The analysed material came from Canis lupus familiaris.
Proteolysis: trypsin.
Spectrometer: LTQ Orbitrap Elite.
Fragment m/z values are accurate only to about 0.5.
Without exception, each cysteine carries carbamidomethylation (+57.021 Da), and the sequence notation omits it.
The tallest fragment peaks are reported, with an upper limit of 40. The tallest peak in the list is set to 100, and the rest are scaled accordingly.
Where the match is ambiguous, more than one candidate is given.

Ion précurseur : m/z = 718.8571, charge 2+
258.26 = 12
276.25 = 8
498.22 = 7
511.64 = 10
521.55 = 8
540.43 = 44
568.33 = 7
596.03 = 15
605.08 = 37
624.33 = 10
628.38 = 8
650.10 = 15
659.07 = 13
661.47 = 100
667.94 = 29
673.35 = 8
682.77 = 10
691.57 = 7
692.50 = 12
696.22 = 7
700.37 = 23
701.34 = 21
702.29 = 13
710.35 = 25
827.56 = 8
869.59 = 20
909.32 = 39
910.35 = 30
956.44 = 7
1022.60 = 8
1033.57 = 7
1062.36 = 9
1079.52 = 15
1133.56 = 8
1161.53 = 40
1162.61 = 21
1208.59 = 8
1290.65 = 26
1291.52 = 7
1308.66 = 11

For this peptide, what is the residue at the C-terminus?
Lysine [K].

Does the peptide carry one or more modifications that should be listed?
None to report.

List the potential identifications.
* DLEGLGQRYEEK (confident)

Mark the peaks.
276.25 -> y2 | 568.33 -> y4 | 909.32 -> y7 | 1022.60 -> y8 | 511.64 -> y8++ | 1079.52 -> y9 | 540.43 -> y9++ | 1208.59 -> y10 | 605.08 -> y10++ | 661.47 -> y11++ | 869.59 -> b8 | 1161.53 -> b10 | 1290.65 -> b11 | 258.26 -> y2-H2O | 1062.36 -> y9-NH3 | 596.03 -> y10-H2O++ | 696.22 -> b7-NH3 | 1133.56 -> a10 | 1162.61 -> b10 13C | 1291.52 -> b11 13C

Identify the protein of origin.
Myosin-9 (MYH9, Q258K2), residues 1393 to 1404.

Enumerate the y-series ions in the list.
y2, y4, y7, y8, y9, y10 and y11.